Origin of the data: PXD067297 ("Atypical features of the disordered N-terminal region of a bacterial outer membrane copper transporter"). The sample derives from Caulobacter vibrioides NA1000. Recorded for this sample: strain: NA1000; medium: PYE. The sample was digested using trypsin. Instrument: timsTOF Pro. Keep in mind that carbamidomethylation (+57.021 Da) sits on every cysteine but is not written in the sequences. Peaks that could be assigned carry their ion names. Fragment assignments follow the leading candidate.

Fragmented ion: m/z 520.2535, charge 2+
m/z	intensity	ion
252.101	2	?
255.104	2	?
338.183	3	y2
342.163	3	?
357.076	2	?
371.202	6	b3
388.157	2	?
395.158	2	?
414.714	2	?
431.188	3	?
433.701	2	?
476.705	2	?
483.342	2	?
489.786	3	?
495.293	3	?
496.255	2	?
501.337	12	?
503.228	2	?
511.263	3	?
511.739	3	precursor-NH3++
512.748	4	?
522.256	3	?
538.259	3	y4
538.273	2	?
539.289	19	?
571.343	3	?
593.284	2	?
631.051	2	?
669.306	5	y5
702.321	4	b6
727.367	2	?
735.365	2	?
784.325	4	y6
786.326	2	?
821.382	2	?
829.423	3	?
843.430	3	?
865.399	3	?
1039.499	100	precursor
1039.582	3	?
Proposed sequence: VRDMEAYR
Conf.: 0.90
Theoretical neutral mass: 1038.4917 Da
Precursor error: +0.8 ppm
Explained intensity: 55%
Bonds covered: 4 of 7
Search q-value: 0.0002
Species: Caulobacter vibrioides
Precursor neutral mass: 1038.492 Da
Order taken from the database: V1-R2, E5-A6, Y7-R8